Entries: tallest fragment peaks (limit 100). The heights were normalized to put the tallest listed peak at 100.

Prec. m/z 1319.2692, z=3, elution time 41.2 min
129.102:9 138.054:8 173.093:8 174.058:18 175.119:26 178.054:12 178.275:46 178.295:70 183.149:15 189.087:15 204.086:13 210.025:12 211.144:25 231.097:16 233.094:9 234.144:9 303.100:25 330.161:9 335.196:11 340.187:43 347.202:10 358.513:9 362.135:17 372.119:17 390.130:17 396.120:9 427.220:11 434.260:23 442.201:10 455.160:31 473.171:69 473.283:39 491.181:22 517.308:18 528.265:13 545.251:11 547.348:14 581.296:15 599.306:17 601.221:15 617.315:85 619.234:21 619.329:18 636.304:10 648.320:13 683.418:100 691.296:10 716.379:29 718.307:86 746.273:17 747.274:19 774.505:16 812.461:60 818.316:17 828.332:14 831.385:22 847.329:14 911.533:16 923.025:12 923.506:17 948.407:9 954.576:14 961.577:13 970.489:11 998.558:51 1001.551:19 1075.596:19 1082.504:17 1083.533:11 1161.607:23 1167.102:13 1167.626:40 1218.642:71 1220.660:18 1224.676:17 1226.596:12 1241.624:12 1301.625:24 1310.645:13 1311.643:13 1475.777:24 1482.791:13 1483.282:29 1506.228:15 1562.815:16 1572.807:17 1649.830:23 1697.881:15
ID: (ac)-MESTQVIDWDAEEEEETELSSGSLGYSVEPIGQLR (0.99)
PTMs: acetylation on the N-terminus; Chemical formula: C168H259N41O67S; Calculated monoisotopic mass: 3954.7841 Da; Mass error: +0.4 ppm; Explained intensity: 42%; Backbone bonds with an ion: 18 of 34; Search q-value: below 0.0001; Protein match: Mediator of DNA damage checkpoint protein 1 (Mdc1, Q5PSV9); Location: 1-35; Observed mass: 3954.786 Da
Fragment assignments:
175.119: y1+
473.283: y4+
683.418: y6+
812.461: y7+
911.533: y8+
998.558: y9+
1161.607: y10+
1218.642: y11+
1475.777: y14+
1562.815: y15+
1649.830: y16+
174.058: b1+
303.100: b2+
390.130: b3+
491.181: b4+
619.234: b5+
718.307: b6+
831.385: b7+
372.119: b3-H2O+
473.171: b4-H2O+
601.221: b5-H2O+
362.135: a3+
340.187: int EPI

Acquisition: The analysed material came from Mus musculus. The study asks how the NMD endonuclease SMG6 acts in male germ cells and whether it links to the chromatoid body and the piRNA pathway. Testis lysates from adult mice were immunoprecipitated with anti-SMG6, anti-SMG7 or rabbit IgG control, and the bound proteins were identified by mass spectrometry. The sample: material: chromatoid body from testis; genotype: Smg6 germ-cell conditional knockout (Ngn3-Cre); extract: DDX4 immunoprecipitation (chromatoid body isolation). Digestion of the proteins employed trypsin. Spectra from LTQ Orbitrap Elite, fragmentation method HCD.